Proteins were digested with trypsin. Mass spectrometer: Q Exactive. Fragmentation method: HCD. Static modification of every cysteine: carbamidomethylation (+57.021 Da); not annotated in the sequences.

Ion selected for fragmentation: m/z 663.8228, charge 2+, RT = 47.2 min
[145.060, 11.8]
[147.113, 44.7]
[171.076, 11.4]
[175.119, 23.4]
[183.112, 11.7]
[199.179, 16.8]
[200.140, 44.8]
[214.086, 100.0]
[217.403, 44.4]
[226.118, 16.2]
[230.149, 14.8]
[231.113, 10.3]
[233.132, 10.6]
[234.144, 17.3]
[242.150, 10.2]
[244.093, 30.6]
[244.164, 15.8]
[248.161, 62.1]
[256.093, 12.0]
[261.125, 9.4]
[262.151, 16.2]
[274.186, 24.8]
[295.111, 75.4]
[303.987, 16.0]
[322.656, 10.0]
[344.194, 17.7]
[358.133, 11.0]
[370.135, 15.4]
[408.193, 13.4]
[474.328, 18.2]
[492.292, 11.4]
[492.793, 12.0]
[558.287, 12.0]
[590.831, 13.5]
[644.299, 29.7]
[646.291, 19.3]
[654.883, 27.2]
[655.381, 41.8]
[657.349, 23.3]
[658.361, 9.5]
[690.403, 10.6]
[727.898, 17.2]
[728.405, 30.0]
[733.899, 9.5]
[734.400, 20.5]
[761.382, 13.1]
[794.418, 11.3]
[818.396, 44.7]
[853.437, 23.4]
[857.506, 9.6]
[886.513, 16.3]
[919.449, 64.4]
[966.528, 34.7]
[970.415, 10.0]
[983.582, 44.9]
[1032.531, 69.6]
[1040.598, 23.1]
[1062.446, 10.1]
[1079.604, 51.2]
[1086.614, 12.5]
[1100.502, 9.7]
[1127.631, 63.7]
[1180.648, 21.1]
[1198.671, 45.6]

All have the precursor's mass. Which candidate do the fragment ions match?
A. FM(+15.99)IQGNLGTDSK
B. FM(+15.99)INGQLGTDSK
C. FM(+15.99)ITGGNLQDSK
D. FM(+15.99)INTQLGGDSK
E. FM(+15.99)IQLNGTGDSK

Option C, FM(+15.99)ITGGNLQDSK.

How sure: 99%
Matched peaks:
295.111 → b2
1032.531 → y10
919.449 → y9
818.396 → y8
147.113 → y1
344.194 → b3-CH4SO
234.144 → y2
408.193 → b3
761.382 → y7
231.113 → b2-CH4SO